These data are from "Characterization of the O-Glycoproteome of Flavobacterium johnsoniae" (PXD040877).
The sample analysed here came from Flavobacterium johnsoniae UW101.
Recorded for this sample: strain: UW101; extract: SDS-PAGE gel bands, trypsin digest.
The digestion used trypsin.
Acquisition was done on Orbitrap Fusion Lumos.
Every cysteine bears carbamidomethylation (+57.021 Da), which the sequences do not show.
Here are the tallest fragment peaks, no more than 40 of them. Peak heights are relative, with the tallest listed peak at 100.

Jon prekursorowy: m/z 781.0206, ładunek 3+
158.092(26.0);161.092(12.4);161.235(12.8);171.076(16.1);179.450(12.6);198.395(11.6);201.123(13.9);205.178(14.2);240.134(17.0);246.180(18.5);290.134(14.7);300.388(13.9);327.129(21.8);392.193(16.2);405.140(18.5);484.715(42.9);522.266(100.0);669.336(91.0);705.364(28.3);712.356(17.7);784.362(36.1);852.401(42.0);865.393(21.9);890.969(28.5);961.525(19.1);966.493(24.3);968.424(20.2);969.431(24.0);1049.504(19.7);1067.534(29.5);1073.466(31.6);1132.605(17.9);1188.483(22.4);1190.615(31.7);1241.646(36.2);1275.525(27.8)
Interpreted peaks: y4 at 522.266, y5 at 669.336, y6 at 784.362, y8 at 1073.466, y9 at 1188.483, y10 at 1275.525, b7 at 705.364, b8 at 852.401, y7-H2O at 968.424, y7-H2O++ at 484.715, b10-NH3 at 1049.504, a2 at 158.092, internal-DSW[+15.9949] at 405.140, y7-H2O 13C at 969.431
Hits:
1) NAPHTLAM[+15.9949]LTSDSW[+15.9949]DFPYSR | about even